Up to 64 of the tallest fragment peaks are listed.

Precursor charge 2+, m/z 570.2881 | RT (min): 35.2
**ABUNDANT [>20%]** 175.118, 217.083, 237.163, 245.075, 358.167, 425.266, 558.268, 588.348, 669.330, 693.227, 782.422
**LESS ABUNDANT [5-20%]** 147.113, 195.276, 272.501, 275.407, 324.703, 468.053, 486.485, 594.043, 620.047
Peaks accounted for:
* 175.118 = y1
* 425.266 = y3
* 669.330 = y5
* 782.422 = y6
* 245.075 = b2
* 358.167 = b3
* 217.083 = a2
Top hit: DEIIEDLHR
Estimated confidence: very high
Mods: none | Chemical formula: C48H78N14O18 | Calculated monoisotopic mass: 1138.5619 Da | Bonds covered: 5 of 8 | Protein: Isocitrate dehydrogenase [NADP] 2 (icd-2, O53611) | Neutral mass: 1138.562 Da

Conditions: The analysed material came from Mycobacterium tuberculosis. Cells grown statically in Middlebrook 7H9 with OADC, bead-beating lysis, SDS/DTT, 1D SDS-PAGE, in-gel trypsin digestion (fractionated or total load), C18 cleanup; nano-LC C18 with Q Exactive HF, data-dependent top-25 HCD. Experimental condition: material: cells; medium: Middlebrook 7H9 with OADC; extract: whole-cell lysate, in-gel trypsin digest. Enzymatic digestion was performed using trypsin.